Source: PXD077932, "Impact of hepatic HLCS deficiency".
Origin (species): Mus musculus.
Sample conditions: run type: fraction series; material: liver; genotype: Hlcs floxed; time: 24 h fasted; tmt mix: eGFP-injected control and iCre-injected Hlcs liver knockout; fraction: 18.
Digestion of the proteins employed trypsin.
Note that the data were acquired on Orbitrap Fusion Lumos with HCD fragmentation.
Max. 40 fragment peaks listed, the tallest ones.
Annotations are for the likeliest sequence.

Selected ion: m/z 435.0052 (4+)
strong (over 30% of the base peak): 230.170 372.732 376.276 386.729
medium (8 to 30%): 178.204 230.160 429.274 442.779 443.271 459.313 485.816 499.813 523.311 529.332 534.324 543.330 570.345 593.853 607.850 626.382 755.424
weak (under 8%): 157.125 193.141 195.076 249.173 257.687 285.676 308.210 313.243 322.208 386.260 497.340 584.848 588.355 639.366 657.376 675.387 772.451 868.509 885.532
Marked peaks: 230.170 whole tag, 249.173 b2-NH3++, 257.687 b2++, 322.208 b3++, 376.276 y1+, 386.729 b4++, 443.271 b5++, 459.313 y2-CH4SO+, 497.340 b2-NH3+, 499.813 b6++, 523.311 y2+, 534.324 b7-H2O++, 543.330 b7++, 588.355 y3-CH4SO+, 607.850 b8++, 626.382 b3-NH3+, 675.387 y4-CH4SO+, 755.424 b4-NH3+, 772.451 b4+, 868.509 b5-NH3+, 885.532 b5+
Leading candidate: [+229.1629]-KREEILSEM[+15.9949]K[+229.1629]
Conf.: high
PTMs: a TMT 6/10/11-plex tag on the N-terminus, oxidation on M9 and a TMT 6/10/11-plex tag on K10 | Molecular formula: C69[13C]8H135N17[15N]2O23S | Calculated monoisotopic mass: 1735.9908 Da | Source protein: APOBEC1 complementation factor (A1cf, Q5YD48) | Position in protein: 148-157 | Taxon: Mus musculus | Measured neutral mass: 1735.992 Da | Residues the ladder does not order: K1-R2